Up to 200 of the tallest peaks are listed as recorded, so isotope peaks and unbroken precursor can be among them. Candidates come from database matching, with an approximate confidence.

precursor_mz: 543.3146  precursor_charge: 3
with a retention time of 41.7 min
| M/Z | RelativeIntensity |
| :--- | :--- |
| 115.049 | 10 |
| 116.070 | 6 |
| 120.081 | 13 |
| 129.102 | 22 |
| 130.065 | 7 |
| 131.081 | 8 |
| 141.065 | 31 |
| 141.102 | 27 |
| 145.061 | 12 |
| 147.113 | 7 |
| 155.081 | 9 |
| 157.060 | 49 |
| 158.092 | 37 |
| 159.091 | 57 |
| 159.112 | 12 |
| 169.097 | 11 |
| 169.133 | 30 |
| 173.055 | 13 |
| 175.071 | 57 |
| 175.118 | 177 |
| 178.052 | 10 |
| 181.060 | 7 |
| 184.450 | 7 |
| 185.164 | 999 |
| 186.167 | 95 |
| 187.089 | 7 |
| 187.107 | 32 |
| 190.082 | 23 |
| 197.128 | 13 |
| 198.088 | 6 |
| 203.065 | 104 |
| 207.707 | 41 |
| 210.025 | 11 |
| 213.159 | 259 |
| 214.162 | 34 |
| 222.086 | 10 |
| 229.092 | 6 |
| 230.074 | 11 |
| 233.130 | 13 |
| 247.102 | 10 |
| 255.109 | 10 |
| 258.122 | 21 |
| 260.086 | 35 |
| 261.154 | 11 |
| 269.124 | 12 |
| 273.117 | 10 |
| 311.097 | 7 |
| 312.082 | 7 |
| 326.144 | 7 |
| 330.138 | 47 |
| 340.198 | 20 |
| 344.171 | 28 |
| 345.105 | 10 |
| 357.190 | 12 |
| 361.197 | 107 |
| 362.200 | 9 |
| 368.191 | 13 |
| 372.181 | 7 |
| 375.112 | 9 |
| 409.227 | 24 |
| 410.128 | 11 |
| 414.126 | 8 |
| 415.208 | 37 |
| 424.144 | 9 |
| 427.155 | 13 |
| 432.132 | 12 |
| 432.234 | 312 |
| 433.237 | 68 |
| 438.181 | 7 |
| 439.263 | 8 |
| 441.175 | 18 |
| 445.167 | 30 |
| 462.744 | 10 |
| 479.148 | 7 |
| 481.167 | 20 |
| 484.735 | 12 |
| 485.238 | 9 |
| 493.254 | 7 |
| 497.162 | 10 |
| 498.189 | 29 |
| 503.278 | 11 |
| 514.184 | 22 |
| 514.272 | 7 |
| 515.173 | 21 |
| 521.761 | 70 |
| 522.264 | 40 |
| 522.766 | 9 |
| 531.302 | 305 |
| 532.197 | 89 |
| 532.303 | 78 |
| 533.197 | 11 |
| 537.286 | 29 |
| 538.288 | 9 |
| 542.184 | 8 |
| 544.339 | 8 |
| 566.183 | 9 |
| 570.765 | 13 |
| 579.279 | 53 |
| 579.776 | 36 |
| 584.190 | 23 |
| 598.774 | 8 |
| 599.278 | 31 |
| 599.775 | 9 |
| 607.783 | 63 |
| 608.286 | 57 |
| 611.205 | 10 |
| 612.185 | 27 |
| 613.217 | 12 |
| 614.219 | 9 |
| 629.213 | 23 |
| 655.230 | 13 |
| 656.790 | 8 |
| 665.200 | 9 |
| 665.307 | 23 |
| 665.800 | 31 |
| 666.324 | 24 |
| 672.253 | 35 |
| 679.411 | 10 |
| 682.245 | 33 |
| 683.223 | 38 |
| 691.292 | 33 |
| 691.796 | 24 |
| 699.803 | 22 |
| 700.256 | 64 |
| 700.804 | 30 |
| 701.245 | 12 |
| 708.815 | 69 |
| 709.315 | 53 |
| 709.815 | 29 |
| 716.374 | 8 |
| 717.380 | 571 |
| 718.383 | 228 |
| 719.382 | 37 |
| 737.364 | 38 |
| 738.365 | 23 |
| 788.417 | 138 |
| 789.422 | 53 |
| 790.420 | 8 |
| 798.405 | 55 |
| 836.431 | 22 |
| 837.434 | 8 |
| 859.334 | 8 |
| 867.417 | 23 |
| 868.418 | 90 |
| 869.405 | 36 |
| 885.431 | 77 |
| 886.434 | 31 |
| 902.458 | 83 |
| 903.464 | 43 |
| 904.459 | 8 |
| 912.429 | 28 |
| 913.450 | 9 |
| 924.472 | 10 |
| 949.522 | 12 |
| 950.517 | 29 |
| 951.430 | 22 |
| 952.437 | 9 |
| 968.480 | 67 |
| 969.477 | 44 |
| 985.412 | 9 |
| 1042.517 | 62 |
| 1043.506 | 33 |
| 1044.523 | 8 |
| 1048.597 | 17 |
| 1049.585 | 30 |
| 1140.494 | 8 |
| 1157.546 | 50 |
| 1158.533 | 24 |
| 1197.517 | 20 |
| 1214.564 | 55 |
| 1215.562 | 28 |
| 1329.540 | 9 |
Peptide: VLGGPGVVLVAEGAPHR (almost certain, 99%)
Mods: none
Elemental formula: C73H122N22O20
Theoretical neutral mass: 1626.9206 Da
Explained intensity: 26%
Bond coverage: 9 of 16
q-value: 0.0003
Measured neutral mass: 1626.922 Da
Peak assignments: 158.09 y1-NH3, 175.12 y1, 185.16 a2, 186.17 a2 M+1, 213.16 b2, 214.16 b2 M+1, 269.12 GGPG internal, 409.23 y3, 537.29 y5, 538.29 y5 M+1, 666.32 y6, 679.41 b8, 737.36 y7, 738.37 y7 M+1, 836.43 y8, 837.43 y8 M+1, 949.52 y9, 1048.60 y10

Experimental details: Organism of origin: Amycolatopsis mediterranei S699. The proteins were cleaved with trypsin. The mass spectrometer was Q Exactive.